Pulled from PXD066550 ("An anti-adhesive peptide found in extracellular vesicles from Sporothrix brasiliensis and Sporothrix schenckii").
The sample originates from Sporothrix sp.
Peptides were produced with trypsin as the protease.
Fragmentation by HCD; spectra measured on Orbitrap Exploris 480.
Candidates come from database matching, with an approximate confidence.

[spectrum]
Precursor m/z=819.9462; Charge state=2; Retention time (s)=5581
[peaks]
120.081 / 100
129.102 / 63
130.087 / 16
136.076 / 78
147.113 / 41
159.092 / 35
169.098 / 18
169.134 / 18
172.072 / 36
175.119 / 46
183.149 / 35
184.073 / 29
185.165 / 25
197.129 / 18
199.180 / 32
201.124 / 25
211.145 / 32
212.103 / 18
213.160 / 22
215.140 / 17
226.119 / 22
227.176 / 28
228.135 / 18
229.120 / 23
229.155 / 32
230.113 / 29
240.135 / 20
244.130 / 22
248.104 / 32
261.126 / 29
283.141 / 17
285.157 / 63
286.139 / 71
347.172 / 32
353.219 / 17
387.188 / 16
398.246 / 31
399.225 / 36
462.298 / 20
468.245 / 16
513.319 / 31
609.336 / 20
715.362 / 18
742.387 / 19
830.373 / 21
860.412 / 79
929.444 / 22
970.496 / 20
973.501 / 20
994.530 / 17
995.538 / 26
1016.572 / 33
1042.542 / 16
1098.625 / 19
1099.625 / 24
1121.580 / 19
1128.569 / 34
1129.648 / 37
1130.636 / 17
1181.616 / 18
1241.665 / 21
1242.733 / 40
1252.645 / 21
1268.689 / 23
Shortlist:
1. [+43.0058]-QLLLSAIDSVNHASK (weak)
Labelled peaks:
129.102  y1-H2O
130.087  y1-NH3
147.113  y1
172.072  b1
285.157  b2
398.246  b3
742.387  y7
970.496  y9
1128.569  y11
1241.665  y12